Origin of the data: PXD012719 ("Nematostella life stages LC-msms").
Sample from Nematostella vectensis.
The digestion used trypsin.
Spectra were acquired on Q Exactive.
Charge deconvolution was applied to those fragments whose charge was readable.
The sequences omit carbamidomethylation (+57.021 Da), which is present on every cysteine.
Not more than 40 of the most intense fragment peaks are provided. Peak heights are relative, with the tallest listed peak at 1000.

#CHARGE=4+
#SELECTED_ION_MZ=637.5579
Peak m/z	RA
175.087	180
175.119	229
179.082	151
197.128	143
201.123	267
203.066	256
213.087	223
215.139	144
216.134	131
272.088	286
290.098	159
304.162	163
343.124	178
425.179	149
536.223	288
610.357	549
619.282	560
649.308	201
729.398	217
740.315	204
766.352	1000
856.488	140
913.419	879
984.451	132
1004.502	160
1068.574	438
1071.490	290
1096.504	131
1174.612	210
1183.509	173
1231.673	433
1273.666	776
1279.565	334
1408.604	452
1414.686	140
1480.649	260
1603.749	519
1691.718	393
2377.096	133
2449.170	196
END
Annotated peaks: y5 at 610.357; y7 at 856.488; y9 at 1068.574; b10 at 1279.565; b11 at 1408.604; b12^2 at 740.315; b14 at 1691.718
Possible sequences:
1) FWAHEHWGLDEAPDFVTFSKK (fairly confident)
PTMs: none
Molecular formula: C122H163N29O32
Calculated mass: 2546.2019 Da
From protein: (S)-3-amino-2-methylpropionate transaminase (NEMVEDRAFT_v1g227385, A7SPT6)
Protein positions: 293-313
Organism: Nematostella vectensis
Precursor neutral mass: 2546.202 Da
Residues whose order the peaks leave open: F1-D10, P13-D14, F15-V16, T17-K21